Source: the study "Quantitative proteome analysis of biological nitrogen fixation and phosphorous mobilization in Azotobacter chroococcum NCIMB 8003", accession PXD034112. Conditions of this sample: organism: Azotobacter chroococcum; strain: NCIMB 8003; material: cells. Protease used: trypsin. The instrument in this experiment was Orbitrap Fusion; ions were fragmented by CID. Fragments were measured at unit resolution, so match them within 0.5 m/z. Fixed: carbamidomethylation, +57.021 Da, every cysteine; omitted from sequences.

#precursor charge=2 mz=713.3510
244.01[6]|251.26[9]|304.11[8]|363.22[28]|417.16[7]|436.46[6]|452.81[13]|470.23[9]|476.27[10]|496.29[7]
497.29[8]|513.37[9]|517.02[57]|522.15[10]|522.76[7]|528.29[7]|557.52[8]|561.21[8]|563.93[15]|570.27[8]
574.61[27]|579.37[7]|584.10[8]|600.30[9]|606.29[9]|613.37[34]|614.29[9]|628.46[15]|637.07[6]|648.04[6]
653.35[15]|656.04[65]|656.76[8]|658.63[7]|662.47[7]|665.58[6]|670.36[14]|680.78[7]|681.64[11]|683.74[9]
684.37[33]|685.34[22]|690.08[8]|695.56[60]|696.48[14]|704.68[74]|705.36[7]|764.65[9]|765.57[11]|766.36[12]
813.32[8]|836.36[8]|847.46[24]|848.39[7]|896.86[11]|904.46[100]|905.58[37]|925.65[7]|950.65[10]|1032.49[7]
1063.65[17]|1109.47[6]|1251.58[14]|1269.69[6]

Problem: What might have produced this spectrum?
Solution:
* DYDKGYAHISTR (near certain, 99%)

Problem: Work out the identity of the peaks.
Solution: 904.46 is y8, 704.68 is prec-H2O++, 656.04 is y11++, 517.02 is y9++, 905.58 is y8 iso1, 613.37 is y5, 684.37 is y6, 363.22 is y3, 574.61 is y10++, 847.46 is y7, 1063.65 is b9, 1251.58 is b11, 452.81 is y8++, 522.15 is b4, 476.27 is y4, 614.29 is y5 iso1, 251.26 is a2, 561.21 is b5-H2O, 813.32 is b7, 1032.49 is y9, 848.39 is y7 iso1, 579.37 is b5

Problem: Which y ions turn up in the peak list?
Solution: y3, y4, y5, y6, y7, y8, y9, y10 and y11.

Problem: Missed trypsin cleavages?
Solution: The peptide has 1, after K4.

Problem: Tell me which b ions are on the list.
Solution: b4, b5, b7, b9 and b11.